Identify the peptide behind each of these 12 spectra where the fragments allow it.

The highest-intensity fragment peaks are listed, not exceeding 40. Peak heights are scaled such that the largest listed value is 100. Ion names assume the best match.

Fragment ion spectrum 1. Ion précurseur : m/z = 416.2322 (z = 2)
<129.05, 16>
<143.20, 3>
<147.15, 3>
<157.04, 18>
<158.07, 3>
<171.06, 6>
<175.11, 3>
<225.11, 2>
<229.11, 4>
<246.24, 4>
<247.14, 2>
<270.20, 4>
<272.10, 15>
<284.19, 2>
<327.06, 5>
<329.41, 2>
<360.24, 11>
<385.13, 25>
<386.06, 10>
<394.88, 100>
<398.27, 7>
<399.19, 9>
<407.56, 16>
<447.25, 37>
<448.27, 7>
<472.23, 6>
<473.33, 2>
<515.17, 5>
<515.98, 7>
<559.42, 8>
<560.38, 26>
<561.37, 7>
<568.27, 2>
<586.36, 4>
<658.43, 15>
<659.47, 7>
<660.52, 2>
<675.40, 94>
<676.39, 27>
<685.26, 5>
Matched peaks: a1 or y1-H2O at 129.05, y1 at 147.15, b1 at 157.04, y2-NH3 at 229.11, y2 at 246.24, b2 at 272.10, y3 at 360.24, b3 at 385.13, y4 at 447.25, y4 13C at 448.27, b4 at 472.23, b4 13C at 473.33, y5 at 560.38, y5 13C at 561.37, b5-H2O at 568.27, b5 at 586.36, y6 at 675.40, y6 13C at 676.39, b6 at 685.26
Suggested sequence: [+43.0058]-IDISNVK
ID confidence: 90%
Matched intensity: 59% | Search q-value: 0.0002

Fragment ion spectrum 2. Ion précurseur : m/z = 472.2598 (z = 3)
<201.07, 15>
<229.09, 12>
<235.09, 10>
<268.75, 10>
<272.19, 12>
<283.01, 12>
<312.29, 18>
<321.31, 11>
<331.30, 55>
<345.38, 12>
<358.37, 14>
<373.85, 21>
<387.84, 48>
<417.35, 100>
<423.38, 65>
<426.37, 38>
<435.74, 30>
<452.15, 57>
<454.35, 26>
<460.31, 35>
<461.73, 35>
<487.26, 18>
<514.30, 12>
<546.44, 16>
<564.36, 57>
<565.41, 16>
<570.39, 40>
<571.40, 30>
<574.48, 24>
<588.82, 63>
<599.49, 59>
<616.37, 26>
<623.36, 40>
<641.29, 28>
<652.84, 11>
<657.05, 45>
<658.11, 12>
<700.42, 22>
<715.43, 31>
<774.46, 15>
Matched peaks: y3++ at 235.09, y5++ at 321.31, b6++ at 331.30, b7++ at 387.84, b8++ at 423.38, y7++ at 426.37, b10-H2O++ or b5-H2O at 546.44, b5 at 564.36, b5 13C at 565.41, y4 at 570.39, y5 at 641.29, b7 at 774.46
Suggested sequence: K[+43.0058]HGVVPLATYMR
ID confidence: 20%
Next best: [+43.0058]-KHGVVPLATYMR (prob. 15%)
Localization is not certain.

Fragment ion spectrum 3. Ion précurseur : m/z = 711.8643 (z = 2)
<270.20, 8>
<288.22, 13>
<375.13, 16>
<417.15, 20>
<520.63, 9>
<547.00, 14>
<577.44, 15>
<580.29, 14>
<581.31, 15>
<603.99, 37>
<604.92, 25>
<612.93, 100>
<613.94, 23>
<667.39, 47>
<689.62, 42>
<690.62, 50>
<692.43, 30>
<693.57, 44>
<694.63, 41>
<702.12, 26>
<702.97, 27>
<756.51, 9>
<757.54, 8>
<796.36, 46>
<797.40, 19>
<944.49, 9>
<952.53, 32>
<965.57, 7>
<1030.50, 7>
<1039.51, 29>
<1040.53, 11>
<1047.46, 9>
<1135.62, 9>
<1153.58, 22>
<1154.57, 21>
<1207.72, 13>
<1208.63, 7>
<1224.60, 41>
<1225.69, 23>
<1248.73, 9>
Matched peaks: y2 at 288.22, y3 at 417.15, y9++ at 577.44, y4 at 580.29, y10-H2O++ at 603.99, y10++ at 612.93, y5 at 667.39, prec-H2O++ at 702.97, b7 at 756.51, y6 at 796.36, y6 13C at 797.40, y7 at 952.53, y8 at 1039.51, y8 13C at 1040.53, b10 at 1135.62, y9 at 1153.58, y10 at 1224.60, y10 13C at 1225.69, b11 at 1248.73
Suggested sequence: VVANSK[+27.9949]ESYELR
ID confidence: 90%
Matched intensity: 55% | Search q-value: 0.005

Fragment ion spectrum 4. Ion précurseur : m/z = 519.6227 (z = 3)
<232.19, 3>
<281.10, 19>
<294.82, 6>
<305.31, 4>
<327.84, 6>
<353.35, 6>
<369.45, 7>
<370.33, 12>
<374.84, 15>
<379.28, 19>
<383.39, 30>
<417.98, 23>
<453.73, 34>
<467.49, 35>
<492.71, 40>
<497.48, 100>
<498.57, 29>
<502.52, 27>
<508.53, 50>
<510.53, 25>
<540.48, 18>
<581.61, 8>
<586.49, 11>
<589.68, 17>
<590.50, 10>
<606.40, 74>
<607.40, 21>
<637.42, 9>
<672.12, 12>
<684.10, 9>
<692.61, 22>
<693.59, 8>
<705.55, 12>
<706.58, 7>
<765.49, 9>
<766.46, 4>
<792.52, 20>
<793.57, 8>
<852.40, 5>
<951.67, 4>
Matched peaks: y2 at 232.19, b3 at 370.33, y3 at 379.28, b7++ at 383.39, b8-H2O++ at 417.98, b9-H2O++ at 467.49, y9-H2O++ at 508.53, b10++ at 540.48, y5 at 606.40, y5 13C at 607.40, b6 at 637.42, y6 at 705.55, y6 13C at 706.58, b7 at 765.49, b7 13C at 766.46, y7 at 792.52, y7 13C at 793.57, b8 at 852.40, b9 at 951.67
Suggested sequence: [+57.0215]-PSKGPLQSVQVFGR
ID confidence: 70%
Next best: PSK[+57.0215]GPLQSVQVFGR (prob. 5%)
Localization is not certain.

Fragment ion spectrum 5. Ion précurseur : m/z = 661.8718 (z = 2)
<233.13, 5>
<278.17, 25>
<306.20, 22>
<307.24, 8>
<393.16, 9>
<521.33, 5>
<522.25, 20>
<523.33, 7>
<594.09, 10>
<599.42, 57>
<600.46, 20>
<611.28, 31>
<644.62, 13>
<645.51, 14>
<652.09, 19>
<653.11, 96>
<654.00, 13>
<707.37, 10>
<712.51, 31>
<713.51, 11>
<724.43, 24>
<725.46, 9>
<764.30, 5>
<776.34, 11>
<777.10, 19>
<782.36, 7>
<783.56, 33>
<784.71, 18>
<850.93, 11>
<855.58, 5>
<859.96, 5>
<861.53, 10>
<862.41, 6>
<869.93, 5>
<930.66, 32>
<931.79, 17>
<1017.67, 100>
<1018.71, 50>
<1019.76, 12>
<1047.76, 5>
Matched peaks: a2 at 278.17, b2 at 306.20, b3 at 393.16, b4-H2O at 522.25, b4-H2O 13C at 523.33, y5 at 599.42, y5 13C at 600.46, b5 at 611.28, prec-H2O++ at 653.11, y6 at 712.51, y6 13C at 713.51, b6 at 724.43, b6 13C at 725.46, y7 at 783.56, y7 13C at 784.71, y8 at 930.66, y8 13C at 931.79, y9 at 1017.67, y9 13C at 1018.71, b9 at 1047.76
Suggested sequence: [+57.0215]-TFSFAIPLIEK
ID confidence: 55%

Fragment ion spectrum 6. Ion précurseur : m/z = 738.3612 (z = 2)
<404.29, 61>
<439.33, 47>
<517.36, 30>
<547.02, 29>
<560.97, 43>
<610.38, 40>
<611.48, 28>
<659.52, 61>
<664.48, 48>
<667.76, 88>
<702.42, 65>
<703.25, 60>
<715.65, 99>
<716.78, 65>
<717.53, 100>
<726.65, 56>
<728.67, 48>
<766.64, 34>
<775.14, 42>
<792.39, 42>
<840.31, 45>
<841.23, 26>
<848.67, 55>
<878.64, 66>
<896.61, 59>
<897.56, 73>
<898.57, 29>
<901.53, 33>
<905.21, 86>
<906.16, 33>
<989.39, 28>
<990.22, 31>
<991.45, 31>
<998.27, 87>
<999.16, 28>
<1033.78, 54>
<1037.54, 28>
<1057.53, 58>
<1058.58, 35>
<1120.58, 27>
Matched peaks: y3 at 439.33, y4 at 610.38, y10++ at 659.52, y6 at 840.31, y6 13C at 841.23, y7 at 897.56, y7 13C at 898.57, b9 at 1037.54, y8 at 1057.53, y8 13C at 1058.58, b10-H2O at 1120.58
Suggested sequence: SAFLC[+57.0215]GVMK[+43.0058]TYR
ID confidence: 90%
Matched intensity: 24% | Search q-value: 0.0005

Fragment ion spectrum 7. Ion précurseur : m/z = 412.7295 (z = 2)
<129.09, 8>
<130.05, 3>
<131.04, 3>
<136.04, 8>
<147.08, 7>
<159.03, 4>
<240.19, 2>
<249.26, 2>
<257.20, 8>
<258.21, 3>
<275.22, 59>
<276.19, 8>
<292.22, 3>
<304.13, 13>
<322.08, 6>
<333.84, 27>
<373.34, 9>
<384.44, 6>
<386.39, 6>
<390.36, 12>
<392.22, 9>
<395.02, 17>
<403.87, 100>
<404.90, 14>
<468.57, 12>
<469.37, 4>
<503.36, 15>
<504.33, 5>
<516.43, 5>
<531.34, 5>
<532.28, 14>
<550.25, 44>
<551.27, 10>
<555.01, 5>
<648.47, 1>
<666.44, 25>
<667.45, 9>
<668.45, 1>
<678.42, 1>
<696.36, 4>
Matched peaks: y1-H2O at 129.09, a2 at 131.04, imm. Y at 136.04, y1 at 147.08, b2 at 159.03, y2-H2O at 257.20, y2 at 275.22, b3-H2O at 304.13, b3 at 322.08, y5++ at 333.84, y6++ at 384.44, y3 at 390.36, prec-H2O++ at 403.87, y4 at 503.36, y4 13C at 504.33, b5-H2O at 532.28, b5 at 550.25, b5 13C at 551.27, y5-H2O at 648.47, y5 at 666.44, y5 13C at 667.45, b6 at 678.42
Suggested sequence: GTYIDKK
ID confidence: 99%
Matched intensity: 78% | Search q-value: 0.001

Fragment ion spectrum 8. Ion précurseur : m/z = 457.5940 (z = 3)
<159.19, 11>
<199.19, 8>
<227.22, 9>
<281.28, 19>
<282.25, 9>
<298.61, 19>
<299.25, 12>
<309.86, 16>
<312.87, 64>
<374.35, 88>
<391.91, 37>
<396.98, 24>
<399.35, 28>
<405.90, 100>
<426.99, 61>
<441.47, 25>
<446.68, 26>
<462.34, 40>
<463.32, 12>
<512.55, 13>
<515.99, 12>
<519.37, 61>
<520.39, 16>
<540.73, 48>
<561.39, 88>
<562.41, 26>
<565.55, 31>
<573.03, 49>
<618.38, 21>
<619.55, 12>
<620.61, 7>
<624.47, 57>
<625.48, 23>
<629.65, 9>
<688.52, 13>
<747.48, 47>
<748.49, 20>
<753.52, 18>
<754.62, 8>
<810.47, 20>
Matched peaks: imm. W at 159.19, y5++ or b2-H2O at 281.28, b2 at 299.25, b5++ at 312.87, y6++ at 374.35, b6-H2O++ at 396.98, b6++ at 405.90, y4 at 462.34, y4 13C at 463.32, y5 at 561.39, y5 13C at 562.41, b5 at 624.47, b5 13C at 625.48, y6 at 747.48, y6 13C at 748.49, b6 at 810.47
Suggested sequence: [+57.0215]-LKVPEWVDTVK
ID confidence: 40%
Next best: LK[+57.0215]VPEWVDTVK (prob. 20%); LKVPE[+57.0215]WVDTVK (prob. 10%)
Localization is not certain.

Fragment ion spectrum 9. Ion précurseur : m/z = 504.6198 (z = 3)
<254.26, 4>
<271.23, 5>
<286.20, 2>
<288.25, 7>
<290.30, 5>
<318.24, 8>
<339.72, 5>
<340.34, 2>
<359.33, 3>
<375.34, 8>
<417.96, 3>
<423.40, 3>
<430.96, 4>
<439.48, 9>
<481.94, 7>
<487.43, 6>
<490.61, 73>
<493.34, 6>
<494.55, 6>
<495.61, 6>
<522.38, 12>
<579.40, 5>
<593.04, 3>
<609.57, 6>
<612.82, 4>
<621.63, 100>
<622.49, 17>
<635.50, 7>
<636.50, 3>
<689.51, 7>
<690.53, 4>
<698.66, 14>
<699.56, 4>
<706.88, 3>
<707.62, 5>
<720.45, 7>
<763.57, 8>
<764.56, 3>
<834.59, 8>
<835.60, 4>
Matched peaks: b2-NH3 at 254.26, y2 at 288.25, y3 at 359.33, b8++ at 375.34, y7++ at 417.96, b9++ at 439.48, y4 at 522.38, b6 at 579.40, y11++ at 593.04, y12++ at 621.63, y5 at 635.50, y5 13C at 636.50, y6 at 763.57, y6 13C at 764.56, y7 at 834.59, y7 13C at 835.60
Suggested sequence: [+43.0058]-VKGGGHVAQIYAIR
ID confidence: 45%
Next best: VK[+43.0058]GGGHVAQIYAIR (prob. 45%)
Localization is not certain.

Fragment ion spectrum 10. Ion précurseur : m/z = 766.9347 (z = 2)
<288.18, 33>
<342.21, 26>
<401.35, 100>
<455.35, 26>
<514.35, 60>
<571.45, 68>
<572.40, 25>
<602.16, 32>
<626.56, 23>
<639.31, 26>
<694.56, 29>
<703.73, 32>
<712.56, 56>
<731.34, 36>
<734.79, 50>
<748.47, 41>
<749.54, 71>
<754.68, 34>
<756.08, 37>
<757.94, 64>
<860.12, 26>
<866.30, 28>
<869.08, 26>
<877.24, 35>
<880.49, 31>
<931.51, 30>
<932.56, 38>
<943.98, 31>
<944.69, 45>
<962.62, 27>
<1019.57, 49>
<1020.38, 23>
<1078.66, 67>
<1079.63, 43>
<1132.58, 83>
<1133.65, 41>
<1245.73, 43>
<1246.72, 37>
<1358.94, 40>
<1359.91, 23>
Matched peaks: y2 at 288.18, b4 at 342.21, y3 at 401.35, b5 at 455.35, y4 at 514.35, y5 at 571.45, y5 13C at 572.40, prec-H2O++ at 757.94, y8 at 931.51, b9 at 962.62, b10 at 1019.57, b10 13C at 1020.38, y9 at 1078.66, y9 13C at 1079.63, b11 at 1132.58, b11 13C at 1133.65, b12 at 1245.73, b12 13C at 1246.72, b13 at 1358.94, b13 13C at 1359.91
Suggested sequence: [+43.0058]-GGALLFC[+57.0215]TVGILLR
ID confidence: 90%
Matched intensity: 56% | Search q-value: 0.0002

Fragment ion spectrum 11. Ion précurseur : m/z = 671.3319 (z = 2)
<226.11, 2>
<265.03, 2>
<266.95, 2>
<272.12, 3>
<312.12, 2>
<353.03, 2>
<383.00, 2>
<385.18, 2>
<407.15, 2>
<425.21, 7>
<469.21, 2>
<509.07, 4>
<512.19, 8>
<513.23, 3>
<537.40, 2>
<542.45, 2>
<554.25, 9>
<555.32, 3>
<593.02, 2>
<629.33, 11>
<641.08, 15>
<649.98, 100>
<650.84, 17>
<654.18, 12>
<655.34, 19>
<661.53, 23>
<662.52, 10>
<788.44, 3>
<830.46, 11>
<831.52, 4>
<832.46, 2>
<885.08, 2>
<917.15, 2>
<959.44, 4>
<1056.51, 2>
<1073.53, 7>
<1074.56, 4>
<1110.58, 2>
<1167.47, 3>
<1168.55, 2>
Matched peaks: y2 at 312.12, b3 at 383.00, y3 at 425.21, b4 at 512.19, b4 13C at 513.23, y4 at 554.25, y4 13C at 555.32, b6 at 788.44, y6 at 830.46, y6 13C at 831.52, y7 at 959.44, y8-NH3 at 1056.51, y8 at 1073.53, y8 13C at 1074.56, b9 at 1167.47, b9 13C at 1168.55
Suggested sequence: [+43.0058]-PQNEYIELHR
ID confidence: 85%
Matched intensity: 23% | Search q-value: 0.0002

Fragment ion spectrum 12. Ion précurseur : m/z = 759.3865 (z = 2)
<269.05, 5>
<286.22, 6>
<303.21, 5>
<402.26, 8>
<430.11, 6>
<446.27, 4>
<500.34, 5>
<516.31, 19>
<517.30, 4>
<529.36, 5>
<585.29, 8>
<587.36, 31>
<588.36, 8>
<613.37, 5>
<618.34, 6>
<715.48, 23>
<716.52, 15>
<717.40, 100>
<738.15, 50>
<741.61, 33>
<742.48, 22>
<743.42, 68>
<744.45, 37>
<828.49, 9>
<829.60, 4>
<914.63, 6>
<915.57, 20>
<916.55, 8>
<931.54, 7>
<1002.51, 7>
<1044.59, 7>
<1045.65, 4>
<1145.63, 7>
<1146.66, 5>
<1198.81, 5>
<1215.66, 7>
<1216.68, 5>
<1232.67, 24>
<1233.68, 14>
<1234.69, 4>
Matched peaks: b2-NH3 at 269.05, y2 at 303.21, y3 at 402.26, a4 at 446.27, y4 at 516.31, y4 13C at 517.30, b5-H2O at 585.29, y5 at 587.36, y5 13C at 588.36, y6 at 715.48, y7 at 828.49, y7 13C at 829.60, y8 at 915.57, y8 13C at 916.55, b8 at 931.54, b9 at 1002.51, y9 at 1044.59, y9 13C at 1045.65, y10 at 1145.63, y10 13C at 1146.66, y11 at 1232.67, y11 13C at 1233.68
Suggested sequence: [+43.0058]-NKSTESLQANVQR
ID confidence: 60%
Next best: NK[+43.0058]STESLQANVQR (prob. 25%)
Localization is not certain.

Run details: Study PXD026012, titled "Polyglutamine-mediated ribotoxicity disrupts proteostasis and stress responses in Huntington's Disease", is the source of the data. Species in the dataset: Homo sapiens and Mus musculus. Digestion was done with trypsin. Fragment m/z values are accurate only to about 0.5.